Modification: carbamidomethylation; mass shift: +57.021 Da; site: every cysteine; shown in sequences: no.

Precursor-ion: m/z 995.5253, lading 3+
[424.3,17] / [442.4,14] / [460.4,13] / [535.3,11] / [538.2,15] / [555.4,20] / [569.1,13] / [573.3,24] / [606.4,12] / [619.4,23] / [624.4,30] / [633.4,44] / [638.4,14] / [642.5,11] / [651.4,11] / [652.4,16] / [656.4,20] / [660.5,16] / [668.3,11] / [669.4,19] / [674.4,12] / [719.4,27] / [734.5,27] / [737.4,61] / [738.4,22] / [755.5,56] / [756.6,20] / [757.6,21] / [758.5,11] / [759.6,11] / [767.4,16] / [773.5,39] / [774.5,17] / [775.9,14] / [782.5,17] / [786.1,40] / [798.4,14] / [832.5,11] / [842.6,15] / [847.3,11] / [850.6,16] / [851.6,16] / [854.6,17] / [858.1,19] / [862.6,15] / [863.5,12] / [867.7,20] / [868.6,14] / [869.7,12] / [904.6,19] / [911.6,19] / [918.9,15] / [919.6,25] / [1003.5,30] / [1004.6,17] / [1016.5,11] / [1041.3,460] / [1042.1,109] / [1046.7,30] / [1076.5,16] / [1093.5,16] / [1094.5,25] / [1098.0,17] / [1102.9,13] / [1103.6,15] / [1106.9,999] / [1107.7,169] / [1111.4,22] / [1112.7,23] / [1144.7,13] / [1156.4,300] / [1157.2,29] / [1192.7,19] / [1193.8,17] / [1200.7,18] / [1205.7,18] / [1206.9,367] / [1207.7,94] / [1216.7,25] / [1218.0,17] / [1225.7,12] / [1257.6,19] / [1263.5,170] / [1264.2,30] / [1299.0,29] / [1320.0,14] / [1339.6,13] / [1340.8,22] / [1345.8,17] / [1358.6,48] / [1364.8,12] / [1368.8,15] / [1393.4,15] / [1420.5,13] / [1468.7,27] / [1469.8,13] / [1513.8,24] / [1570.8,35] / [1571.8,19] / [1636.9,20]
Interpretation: SLSTAITVMVPNSLGPAELLAHYGTDAQK
Confidence: 99%
Calculated mass: 2983.5325 Da; Precursor error: +7.2 ppm; Matched intensity: 61%; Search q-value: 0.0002; Organism: Bdellovibrio bacteriovorus; Precursor neutral mass: 2983.554 Da
Assignments: 573.3 b6 | 619.4 y6 | 755.5 b8-H2O | 756.6 b8-H2O isotope | 757.6 y14++ | 773.5 b8 | 774.5 b8 isotope | 786.1 y15++ | 919.6 y8 | 1003.5 b10 | 1004.6 b10 isotope | 1041.3 y20++ | 1106.9 y21++ | 1156.4 y22++ | 1206.9 y23++ | 1216.7 y11 | 1263.5 y24++ | 1299.0 y25++ | 1513.8 y14 | 1570.8 y15 | 1571.8 y15 isotope

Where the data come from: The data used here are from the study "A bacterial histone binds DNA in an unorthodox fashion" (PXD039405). Experimental condition: organism: Bdellovibrio bacteriovorus; material: cells; extract: sucrose gradient top fraction (soluble cytosolic proteins); method: LTQ Orbitrap Velos, CID, 120 min stepped gradient. Enzymatic digestion was performed using trypsin. Fragmentation = CID. Fragment m/z values are accurate only to about 0.5.